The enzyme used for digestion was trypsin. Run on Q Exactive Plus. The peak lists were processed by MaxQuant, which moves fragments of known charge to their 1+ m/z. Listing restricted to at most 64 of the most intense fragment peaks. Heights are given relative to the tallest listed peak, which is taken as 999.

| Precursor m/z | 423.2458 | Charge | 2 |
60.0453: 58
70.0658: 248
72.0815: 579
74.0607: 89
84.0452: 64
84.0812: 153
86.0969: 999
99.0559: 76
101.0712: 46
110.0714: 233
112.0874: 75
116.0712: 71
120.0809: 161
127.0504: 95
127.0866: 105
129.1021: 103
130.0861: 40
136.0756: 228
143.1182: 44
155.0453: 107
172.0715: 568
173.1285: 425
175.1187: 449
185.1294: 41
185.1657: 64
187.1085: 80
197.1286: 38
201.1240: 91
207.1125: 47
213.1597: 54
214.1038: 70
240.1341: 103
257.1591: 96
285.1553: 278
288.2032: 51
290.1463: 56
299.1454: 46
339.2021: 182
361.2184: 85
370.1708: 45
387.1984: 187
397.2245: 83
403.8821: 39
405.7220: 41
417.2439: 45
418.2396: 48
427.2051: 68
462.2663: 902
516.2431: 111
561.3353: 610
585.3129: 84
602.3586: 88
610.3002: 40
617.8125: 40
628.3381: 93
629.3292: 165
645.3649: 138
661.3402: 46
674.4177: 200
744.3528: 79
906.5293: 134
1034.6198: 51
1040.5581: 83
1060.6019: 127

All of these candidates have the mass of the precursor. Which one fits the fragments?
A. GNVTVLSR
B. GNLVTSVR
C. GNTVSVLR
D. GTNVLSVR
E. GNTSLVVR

Choice B (GNLVTSVR). The matched b and y ions number 3 for A, 7 for B, 4 for C, 2 for D and 3 for E.

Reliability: 99%
Peak annotations: 175.1187 = y1 | 361.2184 = y3 | 462.2663 = y4 | 561.3353 = y5 | 674.4177 = y6 | 172.0715 = b2 | 285.1553 = b3 | 155.0453 = b2-17 | 257.1591 = a3 | 173.1285 = internal VT-28 | 185.1657 = internal LV-28 | 187.1085 = internal SV | 201.1240 = internal VT | 213.1597 = internal LV | 60.0453 = imm. S | 72.0815 = imm. V | 74.0607 = imm. T | 86.0969 = imm. L/I | 112.0874 = imm. R-17